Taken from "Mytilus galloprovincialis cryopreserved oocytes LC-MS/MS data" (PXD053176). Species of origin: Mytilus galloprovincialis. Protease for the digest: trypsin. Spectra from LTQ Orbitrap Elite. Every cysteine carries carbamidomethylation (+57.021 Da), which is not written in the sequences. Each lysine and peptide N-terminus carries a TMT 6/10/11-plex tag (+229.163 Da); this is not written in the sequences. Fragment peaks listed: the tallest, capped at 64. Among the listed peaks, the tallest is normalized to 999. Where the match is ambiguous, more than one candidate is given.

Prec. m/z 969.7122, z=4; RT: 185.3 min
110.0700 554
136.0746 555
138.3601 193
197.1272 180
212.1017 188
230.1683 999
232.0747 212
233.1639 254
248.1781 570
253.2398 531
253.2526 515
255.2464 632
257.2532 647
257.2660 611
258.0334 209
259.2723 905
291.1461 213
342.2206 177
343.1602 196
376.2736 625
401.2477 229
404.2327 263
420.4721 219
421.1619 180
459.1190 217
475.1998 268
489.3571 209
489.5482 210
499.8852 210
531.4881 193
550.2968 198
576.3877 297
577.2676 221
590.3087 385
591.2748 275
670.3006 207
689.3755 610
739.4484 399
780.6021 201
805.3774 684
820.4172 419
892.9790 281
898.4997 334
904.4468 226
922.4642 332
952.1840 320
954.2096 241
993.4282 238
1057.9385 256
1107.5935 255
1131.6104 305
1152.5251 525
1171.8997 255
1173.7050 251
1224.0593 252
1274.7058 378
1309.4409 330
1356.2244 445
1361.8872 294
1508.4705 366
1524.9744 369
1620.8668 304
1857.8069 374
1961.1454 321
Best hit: SSWVMTCAYAPSGSYVACGGLDNICSIYSLK
Probability correct: 90%
Modifications: only the fixed ones | Precursor mass error: -6.4 ppm | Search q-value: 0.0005 | Protein: Guanine nucleotide-binding protein G(I)/G(S)/G(T) subunit beta-1 (MGAL_10B085388, A0A8B6ERM7) | Position in protein: 61-91 | Protein's organism: Mytilus galloprovincialis
What each peak is: immonium Y 136.0746 | whole tag 230.1683 | internal LDN 343.1602 | y1+ 376.2736 | b2+ 404.2327 | y2+ 489.3571 | y7++ 550.2968 | y3+ 576.3877 | b3+ 590.3087 | internal PSGSYV 591.2748 | b4+ 689.3755 | y4+ 739.4484 | b5+ 820.4172 | b8+ 1152.5251